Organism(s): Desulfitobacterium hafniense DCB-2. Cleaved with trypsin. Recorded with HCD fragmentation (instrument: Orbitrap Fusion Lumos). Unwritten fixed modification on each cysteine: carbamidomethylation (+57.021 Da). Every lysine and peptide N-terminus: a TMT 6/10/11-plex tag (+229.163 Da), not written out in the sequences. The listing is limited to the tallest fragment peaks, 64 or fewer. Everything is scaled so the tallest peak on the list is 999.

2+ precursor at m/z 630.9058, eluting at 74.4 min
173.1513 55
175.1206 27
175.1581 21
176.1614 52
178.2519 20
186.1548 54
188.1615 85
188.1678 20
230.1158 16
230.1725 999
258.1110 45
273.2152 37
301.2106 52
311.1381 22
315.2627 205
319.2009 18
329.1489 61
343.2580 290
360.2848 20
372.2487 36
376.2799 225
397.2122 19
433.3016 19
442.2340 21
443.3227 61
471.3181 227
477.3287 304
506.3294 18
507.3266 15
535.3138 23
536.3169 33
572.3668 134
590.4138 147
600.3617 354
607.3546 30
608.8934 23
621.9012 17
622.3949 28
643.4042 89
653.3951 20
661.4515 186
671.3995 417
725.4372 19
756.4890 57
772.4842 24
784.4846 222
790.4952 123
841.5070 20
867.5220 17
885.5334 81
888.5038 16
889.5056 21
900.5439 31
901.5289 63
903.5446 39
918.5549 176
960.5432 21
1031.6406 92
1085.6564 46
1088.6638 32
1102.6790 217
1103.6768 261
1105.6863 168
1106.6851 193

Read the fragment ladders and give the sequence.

The precursor, m/z 630.9058 with charge state 2+, has neutral mass 1259.797 Da.

y series read C-terminus first; origin at water plus a proton (19.018):
y1 376.2799: +357.2621 = K(+229.16)
y2 477.3287: +101.0488 = T
y3 590.4138: +113.0851 = L/I
y4 661.4515: +71.0377 = A
y5 790.4952: +129.0437 = E
y6 918.5549: +128.0597 = Q
Difference between MH+ and the last y ion: 342.25 = L/I with the terminal +229.16

The b series is read from the N-terminus and starts from a proton (1.007):
b1 343.2580: +342.2507 = L/I with the terminal +229.16
b2 471.3181: +128.0601 = Q
b3 600.3617: +129.0436 = E
b4 671.3995: +71.0378 = A
b5 784.4846: +113.0851 = L/I
b6 885.5334: +101.0488 = T
Remaining mass between the last b ion and MH+ - H2O: 357.26 = K(+229.16)

matched_peptide = LQEAITK; calculated_mass = 1259.785 Da. Telling L from I takes more than these masses.

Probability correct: 0.99
Peaks accounted for: 376.2799 y1, 477.3287 y2, 590.4138 y3, 661.4515 y4, 790.4952 y5, 918.5549 y6, 343.2580 b1, 471.3181 b2, 600.3617 b3, 671.3995 b4, 784.4846 b5, 885.5334 b6, 772.4842 y5-H2O, 900.5439 y6-H2O, 901.5289 y6-NH3, 653.3951 b4-H2O, 867.5220 b6-H2O, 315.2627 a1, 443.3227 a2, 572.3668 a3, 643.4042 a4, 756.4890 a5, 621.9012 p-H2O^2, 622.3949 p-NH3^2, 230.1158 internal-QE-CO, 258.1110 internal-QE, 311.1381 internal-QEA-H2O, 329.1489 internal-QEA, 442.2340 internal-QEAI, 230.1725 tag ion